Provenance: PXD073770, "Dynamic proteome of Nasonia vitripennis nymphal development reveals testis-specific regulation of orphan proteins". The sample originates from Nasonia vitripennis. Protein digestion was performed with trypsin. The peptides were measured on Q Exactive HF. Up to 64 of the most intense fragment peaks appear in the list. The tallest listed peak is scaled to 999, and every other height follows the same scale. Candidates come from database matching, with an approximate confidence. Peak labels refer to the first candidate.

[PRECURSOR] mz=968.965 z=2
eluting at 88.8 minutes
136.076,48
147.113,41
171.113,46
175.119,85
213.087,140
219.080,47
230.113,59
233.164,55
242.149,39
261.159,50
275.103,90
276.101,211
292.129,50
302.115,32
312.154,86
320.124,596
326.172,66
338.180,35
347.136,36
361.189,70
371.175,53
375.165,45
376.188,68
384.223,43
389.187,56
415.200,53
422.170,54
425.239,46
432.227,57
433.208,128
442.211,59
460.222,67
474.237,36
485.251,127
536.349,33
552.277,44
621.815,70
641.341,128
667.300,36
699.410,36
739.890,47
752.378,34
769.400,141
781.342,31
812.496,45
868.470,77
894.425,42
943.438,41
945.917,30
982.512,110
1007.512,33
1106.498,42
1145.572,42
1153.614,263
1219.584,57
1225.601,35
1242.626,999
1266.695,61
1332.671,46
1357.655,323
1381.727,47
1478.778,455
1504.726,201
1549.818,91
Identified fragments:
175.119: y1+ +R
338.180: y2+ +Y
485.251: y3+ +F
641.341: y5+ +GV
769.400: y6+ +Q
868.470: y7+ +V
982.512: y8+ +N
1145.572: y9+ +Y
1242.626: y10+ +P
621.815: y10++
1357.655: y11+ +D
1504.726: y12+ +F
320.124: b3+ +DGF
433.208: b4+ +L
752.378: y6-NH3+
1225.601: y10-NH3+
302.115: b3-H2O+
415.200: b4-H2O+
292.129: a3+
213.087: int DP
233.164: int FL-CO
261.159: int FL
375.165: int PYN
376.188: int LFD
384.223: int VQGV
432.227: int QGVF
474.237: int PYNV
136.076: immonium Y
Call: DGFLFDPYNVQGVFYR
Confidence in the match: 99%
Could also be: n/a
Modified residues: none
Formula: C93H125N21O25
Bond coverage: 12 of 15
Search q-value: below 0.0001
Source protein: Protein turtle (100119544, A0A7M7G8B8)
Location: 288-303
Organism: Nasonia vitripennis
Measured neutral mass: 1935.915 Da
Probably mixed in: SMGLAPDLPEDLYYLIK (2+), giving y1+ 147.113, b2+ 219.080, b3+ 276.101, b4+ 389.187, b5+ 460.222, y5+ 699.410, y6+ 812.496, y9+ 1153.614, y10+ 1266.695, y11+ 1381.727, y12+ 1478.778, y13+ 1549.818